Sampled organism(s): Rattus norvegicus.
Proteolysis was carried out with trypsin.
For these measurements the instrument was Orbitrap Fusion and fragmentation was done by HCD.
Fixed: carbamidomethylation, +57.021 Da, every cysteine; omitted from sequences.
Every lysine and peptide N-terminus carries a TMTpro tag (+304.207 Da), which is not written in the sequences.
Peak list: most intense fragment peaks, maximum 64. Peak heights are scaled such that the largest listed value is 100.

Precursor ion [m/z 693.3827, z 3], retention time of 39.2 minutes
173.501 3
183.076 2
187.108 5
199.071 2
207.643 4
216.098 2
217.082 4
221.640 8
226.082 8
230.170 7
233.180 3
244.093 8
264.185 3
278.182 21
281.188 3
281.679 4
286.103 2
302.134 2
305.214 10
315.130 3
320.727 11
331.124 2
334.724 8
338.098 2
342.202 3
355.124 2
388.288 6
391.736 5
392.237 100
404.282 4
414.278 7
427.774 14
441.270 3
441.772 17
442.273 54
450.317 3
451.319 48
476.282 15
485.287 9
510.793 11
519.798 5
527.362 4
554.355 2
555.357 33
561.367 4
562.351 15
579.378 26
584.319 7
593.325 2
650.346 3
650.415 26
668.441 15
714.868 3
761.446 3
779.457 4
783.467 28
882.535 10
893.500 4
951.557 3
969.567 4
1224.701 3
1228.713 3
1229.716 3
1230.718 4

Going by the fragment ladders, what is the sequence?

A precursor at m/z 693.3827 with charge 3+ means a neutral mass of 2077.126 Da.

The y ladder begins at 19.018 (water plus a proton) and is read from the C-terminus:
y1 451.319: +432.301 = K(+304.21)
y2 579.378: +128.059 = Q
y3 650.415: +71.037 = A
y4 779.457: +129.042 = E
y5 893.500: +114.043 = N
Delta (MH+ - last y): 1184.63 = a gap, left open

Reading the b ions from the N-terminus, with a proton (1.007) as the start:
b1 442.273: +441.266 = H with the terminal +304.21
b2 555.357: +113.084 = L/I
b3 668.441: +113.084 = L/I
b4 783.467: +115.026 = D
b5 882.535: +99.068 = V
b6 969.567: +87.032 = S

The complement of y 893.500 lies 216.07 from b 969.567: a gap that fits D + T, or E + S (order open)

From these steps alone: HLLDVS[gap 216.07]NEAQK. Mass does not tell L from I, so L stands for either.

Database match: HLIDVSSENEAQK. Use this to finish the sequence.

216.07: SE, 216.075 by calculation
Peptide mass: 2077.130 Da (calculated).

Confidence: firm
Matched peaks: 392.237 b4++; 442.273 b1+; 451.319 y1+; 555.357 b2+; 783.467 b4+; 650.415 y3+; 579.378 y2+; 278.182 b2++; 441.772 b5++; 476.282 b6-H2O++; 668.441 b3+; 562.351 y2-NH3+; 305.214 whole tag; 882.535 b5+; 485.287 b6++; 221.640 b1++; 244.093 int. EN; 334.724 b3++; 226.082 int. EN-H2O; 414.278 a1+; 584.319 b8-H2O++; 519.798 b7-H2O++; 187.108 int. VS; 527.362 a2+; 779.457 y4+; 561.367 y2-H2O+; 893.500 y5+; 281.679 y2-NH3++; 969.567 b6+; 217.082 int. SE; 951.557 b6-H2O+; 441.270 int. LIDV; 761.446 y4-H2O+; 714.868 b10++; 650.346 b9++; 315.130 int. NEA; 342.202 int. LID; 331.124 int. SEN; 199.071 int. SE-H2O; 593.325 b8++; 216.098 int. EN-CO; 302.134 int. DVS